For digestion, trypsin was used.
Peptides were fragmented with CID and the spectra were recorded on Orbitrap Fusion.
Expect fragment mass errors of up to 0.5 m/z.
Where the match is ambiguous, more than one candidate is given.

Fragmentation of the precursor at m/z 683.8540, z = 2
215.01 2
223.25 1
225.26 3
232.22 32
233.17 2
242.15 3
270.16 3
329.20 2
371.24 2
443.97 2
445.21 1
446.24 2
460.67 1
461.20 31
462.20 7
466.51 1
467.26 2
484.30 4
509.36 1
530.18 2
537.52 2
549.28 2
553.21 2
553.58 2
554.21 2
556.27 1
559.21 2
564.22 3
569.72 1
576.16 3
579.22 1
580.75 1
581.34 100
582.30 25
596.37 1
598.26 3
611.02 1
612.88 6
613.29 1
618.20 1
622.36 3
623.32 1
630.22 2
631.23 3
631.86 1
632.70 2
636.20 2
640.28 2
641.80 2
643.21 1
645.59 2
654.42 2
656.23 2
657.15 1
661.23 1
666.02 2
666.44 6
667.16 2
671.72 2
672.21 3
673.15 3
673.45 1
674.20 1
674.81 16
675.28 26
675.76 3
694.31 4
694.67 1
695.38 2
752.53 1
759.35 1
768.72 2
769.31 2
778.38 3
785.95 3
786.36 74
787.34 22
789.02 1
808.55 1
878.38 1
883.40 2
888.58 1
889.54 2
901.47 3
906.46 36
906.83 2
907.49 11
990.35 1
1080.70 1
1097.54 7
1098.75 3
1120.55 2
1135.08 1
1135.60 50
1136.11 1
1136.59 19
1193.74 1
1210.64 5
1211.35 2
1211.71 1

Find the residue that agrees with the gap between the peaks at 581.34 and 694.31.
The distance between the peaks is 112.97, which fits the residue mass of leucine or isoleucine (L/I), 113.08.

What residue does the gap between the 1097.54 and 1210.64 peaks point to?
Observed 113.10, residue mass 113.08, matched to leucine or isoleucine (L/I).

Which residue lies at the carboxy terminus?
Arginine [R].

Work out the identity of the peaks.
- 232.22: y2 +GR
- 461.20: y4 +ND
- 576.16: y5 +D
- 673.15: y6 +P
- 786.36: y7 +L
- 901.47: y8 +D
- 1097.54: y10 +PV
- 1210.64: y11 +I
- 270.16: b2 +RI
- 581.34: b5 +PVD
- 694.31: b6 +L
- 906.46: b8 +PD
- 1135.60: b10 +ND
- 329.20: y3-H2O
- 559.21: y5-NH3
- 564.22: b5-NH3
- 889.54: b8-NH3
- 242.15: a2
- 666.44: a6
- 674.81: precursor-H2O++
- 462.20: y4 M+1
- 582.30: b5 M+1
- 787.34: y7 M+1

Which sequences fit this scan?
* RIPVDLPDNDGR	0.99

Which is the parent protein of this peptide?
AAA+ ATPase domain-containing protein (AB1Y20_006266, A0AB34J1D8), residues 367 to 378.

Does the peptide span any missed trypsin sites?
Missed cleavages: 1; C-terminal to R1.

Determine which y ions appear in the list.
y2, y4, y5, y6, y7, y8, y10 and y11.